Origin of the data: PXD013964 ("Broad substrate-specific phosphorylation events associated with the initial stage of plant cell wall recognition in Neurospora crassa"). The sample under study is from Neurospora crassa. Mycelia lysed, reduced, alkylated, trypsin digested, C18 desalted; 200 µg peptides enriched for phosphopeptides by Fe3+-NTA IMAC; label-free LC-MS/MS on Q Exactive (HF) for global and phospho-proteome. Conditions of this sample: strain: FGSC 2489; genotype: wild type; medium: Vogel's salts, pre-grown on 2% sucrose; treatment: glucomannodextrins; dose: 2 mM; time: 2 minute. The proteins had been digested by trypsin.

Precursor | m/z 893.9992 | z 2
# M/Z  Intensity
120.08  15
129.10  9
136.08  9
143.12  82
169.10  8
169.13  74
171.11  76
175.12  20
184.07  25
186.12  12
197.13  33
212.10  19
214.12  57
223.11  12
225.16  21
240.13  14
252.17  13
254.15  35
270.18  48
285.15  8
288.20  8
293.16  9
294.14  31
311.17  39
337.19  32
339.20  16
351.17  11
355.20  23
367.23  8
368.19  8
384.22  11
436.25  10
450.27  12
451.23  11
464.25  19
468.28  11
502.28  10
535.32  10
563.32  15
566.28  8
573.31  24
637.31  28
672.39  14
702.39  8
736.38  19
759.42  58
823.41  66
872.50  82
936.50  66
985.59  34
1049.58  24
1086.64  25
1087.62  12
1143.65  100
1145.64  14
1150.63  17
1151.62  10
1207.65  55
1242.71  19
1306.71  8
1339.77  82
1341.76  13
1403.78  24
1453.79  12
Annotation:
y1: 175.12
y2: 288.20
y4: 566.28
y5: 637.31
y6: 736.38
y7: 823.41
y8: 936.50
y9: 1049.58
y10: 1150.63
y11: 1207.65
y12: 1306.71
y13: 1403.78
y13^2+: 702.39
y14^2+: 759.42
b2: 171.11
b3: 270.18
b4: 384.22
y4-CH4SO: 502.28
y5-CH4SO: 573.31
y6-CH4SO: 672.39
y8-CH4SO: 872.50
y9-CH4SO: 985.59
y10-CH4SO: 1086.64
y11-CH4SO: 1143.65
y12-CH4SO: 1242.71
y13-CH4SO: 1339.77
b3-H2O: 252.17
b5-NH3: 464.25
b6-NH3: 563.32
a2: 143.12
internal PVG: 254.15
internal VNP: 311.17
internal PVGT: 355.20
internal NPVG: 368.19
internal PVGTI: 468.28
Best candidate: GIVNPVGTILSVAMM[Oxidation]LR, 50% or GIVNPVGTILSVAM[Oxidation]MLR, 45%
Too few site-determining ions to place the modification firmly.
Measured neutral mass: 1785.984 Da